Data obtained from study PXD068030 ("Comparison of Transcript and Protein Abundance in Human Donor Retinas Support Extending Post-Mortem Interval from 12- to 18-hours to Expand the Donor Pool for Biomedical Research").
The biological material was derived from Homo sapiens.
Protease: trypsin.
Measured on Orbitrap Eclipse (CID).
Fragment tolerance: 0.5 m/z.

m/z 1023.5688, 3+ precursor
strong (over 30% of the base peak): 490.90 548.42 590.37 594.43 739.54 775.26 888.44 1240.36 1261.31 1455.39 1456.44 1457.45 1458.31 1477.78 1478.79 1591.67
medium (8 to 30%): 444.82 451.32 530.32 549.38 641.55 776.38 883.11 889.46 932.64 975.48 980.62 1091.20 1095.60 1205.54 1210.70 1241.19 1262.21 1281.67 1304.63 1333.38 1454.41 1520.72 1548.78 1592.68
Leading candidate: [TMTpro]-VADGQISTEVSEAPVAN[Deamidated]DK[TMTpro]PK[TMTpro] (98%)
Modified residues: a TMTpro tag on the N-terminus, deamidation on N17, a TMTpro tag on K19 and a TMTpro tag on K21; Molecular formula: C115[13C]21H225N27[15N]6O45; Monoisotopic mass: 3067.6859 Da; Error: -0.4 ppm; Bond coverage: 14 of 20; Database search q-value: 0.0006; From protein: Sodium- and chloride-dependent GABA transporter 1 (SLC6A1, P30531); Species: Homo sapiens; Observed mass: 3067.685 Da
Ions assigned:
444.82 → b6 2+
451.32 → y1
490.90 → y3 2+
530.32 → y2-H2O
548.42 → y2 or y4 2+
590.37 → b3
641.55 → y6 2+
739.54 → y8 2+
775.26 → b5 or y9 2+
883.11 → y11 2+
888.44 → b6
889.46 → b6 13C
932.64 → y12 2+
975.48 → b7
980.62 → y3
1091.20 → y15 2+
1095.60 → y4
1205.54 → b9
1210.70 → y5
1240.36 → y18 2+
1261.31 → b19 2+
1281.67 → y6
1304.63 → b10
1333.38 → y20 2+
1477.78 → y8
1478.79 → y8 13C
1520.72 → b12
1548.78 → y9
1591.67 → b13
1592.68 → b13 13C